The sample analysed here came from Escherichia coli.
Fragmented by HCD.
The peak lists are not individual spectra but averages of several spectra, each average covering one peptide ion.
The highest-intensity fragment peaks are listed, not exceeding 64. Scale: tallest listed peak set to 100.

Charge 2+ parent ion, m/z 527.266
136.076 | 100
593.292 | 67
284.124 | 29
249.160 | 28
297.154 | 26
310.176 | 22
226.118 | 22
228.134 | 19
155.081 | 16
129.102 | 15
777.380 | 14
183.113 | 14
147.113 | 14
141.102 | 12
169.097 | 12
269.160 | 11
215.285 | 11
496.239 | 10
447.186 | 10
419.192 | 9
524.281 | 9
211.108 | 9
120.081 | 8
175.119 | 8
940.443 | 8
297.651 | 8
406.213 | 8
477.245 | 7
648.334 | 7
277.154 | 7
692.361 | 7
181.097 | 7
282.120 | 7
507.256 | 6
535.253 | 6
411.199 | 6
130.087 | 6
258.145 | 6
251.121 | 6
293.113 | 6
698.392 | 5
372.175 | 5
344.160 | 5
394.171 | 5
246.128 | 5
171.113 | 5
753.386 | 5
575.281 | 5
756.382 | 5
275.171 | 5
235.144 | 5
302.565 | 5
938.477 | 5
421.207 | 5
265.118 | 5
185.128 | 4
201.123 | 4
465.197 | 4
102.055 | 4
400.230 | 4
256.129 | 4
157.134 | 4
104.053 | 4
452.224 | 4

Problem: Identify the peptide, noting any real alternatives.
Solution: PTYVPGEYK, 0.99

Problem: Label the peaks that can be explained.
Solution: 136.076 = Imm-Y, 593.292 = y5, 284.124 = internal PGE, 310.176 = y2, 129.102 = y1-H2O, 147.113 = y1, 496.239 = y4, 447.186 = internal PGEY, 692.361 = y6, 181.097 = b2-H2O, 130.087 = y1-NH3, 344.160 = b3-H2O, 171.113 = a2, 575.281 = y5-H2O, 421.207 = y3-H2O, 102.055 = Imm-E

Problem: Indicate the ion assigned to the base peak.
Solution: At m/z 136.076 the ion is Imm-Y, which denotes the immonium ion of tyrosine.

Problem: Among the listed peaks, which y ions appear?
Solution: y1, y2, y4, y5 and y6.

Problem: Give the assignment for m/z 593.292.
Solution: The peak at m/z 593.292 comes from y5, that is, the last 5 residues (PGEYK), charge 1+.